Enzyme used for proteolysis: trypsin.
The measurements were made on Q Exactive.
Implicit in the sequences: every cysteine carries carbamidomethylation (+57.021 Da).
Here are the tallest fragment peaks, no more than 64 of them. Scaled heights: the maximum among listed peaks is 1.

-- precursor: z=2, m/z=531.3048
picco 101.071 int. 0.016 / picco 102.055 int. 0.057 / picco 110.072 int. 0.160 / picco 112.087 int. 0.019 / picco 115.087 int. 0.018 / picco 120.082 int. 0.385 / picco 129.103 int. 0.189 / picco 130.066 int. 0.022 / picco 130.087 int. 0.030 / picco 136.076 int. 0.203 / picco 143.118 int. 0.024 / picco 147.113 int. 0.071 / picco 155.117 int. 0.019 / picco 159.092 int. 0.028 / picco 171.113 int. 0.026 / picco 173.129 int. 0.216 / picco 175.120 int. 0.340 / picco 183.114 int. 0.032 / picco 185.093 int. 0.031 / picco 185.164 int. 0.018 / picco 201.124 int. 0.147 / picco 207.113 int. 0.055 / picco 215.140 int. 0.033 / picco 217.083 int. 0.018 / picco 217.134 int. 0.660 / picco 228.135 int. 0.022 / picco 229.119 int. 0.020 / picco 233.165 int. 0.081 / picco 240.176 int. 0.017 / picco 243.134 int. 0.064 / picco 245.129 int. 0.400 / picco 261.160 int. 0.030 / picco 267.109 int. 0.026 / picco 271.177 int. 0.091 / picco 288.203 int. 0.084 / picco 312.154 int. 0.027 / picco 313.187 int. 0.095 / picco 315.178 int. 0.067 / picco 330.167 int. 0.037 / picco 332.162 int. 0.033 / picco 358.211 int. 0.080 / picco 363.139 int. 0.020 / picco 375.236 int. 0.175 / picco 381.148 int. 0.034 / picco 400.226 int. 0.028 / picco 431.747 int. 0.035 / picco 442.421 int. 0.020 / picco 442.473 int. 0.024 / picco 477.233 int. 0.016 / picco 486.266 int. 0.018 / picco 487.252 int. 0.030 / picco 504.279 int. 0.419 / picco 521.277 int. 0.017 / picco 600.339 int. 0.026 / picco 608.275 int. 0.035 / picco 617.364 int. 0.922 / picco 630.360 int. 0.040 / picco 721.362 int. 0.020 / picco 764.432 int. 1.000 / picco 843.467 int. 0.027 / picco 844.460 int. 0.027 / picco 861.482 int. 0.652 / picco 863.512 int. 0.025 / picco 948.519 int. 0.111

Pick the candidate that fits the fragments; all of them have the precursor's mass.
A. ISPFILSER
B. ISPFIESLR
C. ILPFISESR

B.

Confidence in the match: 99%
Assigned peaks:
ion	m/z
y1	175.120
y2	288.203
y3	375.236
y4	504.279
y5	617.364
y6	764.432
y7	861.482
y8	948.519
b2	201.124
y2-NH3	271.177
y3-NH3	358.211
y4-H2O	486.266
y4-NH3	487.252
y5-NH3	600.339
y7-H2O	843.467
y7-NH3	844.460
b2-H2O	183.114
a2	173.129
internal SP	185.093
internal IE-CO	215.140
internal ES	217.083
internal PF-CO	217.134
internal FI-CO	233.165
internal IE	243.134
internal PF	245.129
internal FI	261.160
internal IES-H2O	312.154
internal IES	330.167
internal SPF	332.162
internal FIES	477.233
imm E	102.055
imm R-NH3	112.087
imm F	120.082